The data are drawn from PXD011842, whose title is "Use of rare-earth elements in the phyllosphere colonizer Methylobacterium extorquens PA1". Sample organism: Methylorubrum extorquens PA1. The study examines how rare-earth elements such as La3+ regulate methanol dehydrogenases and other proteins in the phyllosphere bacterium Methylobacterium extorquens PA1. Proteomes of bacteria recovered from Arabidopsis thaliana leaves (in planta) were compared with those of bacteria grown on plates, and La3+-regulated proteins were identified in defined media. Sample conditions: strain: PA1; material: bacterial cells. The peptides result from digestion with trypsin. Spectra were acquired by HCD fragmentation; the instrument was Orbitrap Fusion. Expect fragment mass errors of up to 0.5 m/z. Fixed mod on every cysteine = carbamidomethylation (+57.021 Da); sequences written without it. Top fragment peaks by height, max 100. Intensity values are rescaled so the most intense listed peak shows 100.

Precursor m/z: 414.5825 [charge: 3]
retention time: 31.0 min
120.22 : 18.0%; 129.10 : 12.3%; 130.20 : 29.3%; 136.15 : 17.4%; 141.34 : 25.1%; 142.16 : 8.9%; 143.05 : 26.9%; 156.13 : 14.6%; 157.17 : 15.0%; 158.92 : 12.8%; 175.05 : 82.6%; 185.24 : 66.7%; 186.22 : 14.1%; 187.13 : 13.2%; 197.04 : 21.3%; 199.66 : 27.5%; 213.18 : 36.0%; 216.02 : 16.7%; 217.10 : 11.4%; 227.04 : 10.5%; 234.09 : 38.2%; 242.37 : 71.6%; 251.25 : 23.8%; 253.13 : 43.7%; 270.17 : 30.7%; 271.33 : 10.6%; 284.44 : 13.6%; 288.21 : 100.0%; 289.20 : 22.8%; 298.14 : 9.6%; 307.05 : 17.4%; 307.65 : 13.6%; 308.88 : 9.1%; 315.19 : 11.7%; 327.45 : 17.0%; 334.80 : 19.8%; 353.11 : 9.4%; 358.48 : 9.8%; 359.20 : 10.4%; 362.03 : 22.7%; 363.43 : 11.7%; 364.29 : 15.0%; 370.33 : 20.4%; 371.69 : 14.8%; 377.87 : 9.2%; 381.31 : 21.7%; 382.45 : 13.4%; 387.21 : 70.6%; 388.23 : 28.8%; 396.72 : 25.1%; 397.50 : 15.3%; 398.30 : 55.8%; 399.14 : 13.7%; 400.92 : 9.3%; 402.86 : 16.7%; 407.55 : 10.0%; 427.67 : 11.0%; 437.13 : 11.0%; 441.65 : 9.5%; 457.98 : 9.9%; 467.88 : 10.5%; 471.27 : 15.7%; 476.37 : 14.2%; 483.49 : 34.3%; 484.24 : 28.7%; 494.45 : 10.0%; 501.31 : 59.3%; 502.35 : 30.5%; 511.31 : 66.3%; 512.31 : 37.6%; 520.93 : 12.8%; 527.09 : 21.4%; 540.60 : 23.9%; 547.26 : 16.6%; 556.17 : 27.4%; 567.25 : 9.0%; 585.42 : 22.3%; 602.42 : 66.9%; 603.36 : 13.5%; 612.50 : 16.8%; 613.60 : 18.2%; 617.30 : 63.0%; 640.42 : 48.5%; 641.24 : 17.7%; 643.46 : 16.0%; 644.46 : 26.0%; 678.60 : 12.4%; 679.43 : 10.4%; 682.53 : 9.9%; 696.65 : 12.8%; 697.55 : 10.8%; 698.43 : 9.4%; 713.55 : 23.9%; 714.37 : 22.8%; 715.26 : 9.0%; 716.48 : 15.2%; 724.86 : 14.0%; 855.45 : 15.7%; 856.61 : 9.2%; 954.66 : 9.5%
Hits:
1. LRQLETNVIR (99%)
Mods: none; Theoretical neutral mass: 1240.7252 Da; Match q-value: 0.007; Protein match: L,D-transpeptidase family protein (KEC54_08040, A0A1P8QIM4); Residues: 163-172; Taxon: Methylorubrum extorquens; Neutral mass: 1240.726 Da
Fragment annotation: 175.05 y1, 199.66 b3^2, 253.13 b2-17, 270.17 b2, 288.21 y2, 387.21 y3, 398.30 b3, 399.14 b3 13C, 484.24 y4-17, 501.31 y4, 511.31 b4, 602.42 y5, 603.36 y5 13C, 640.42 b5, 641.24 b5 13C, 855.45 b7, 856.61 b7 13C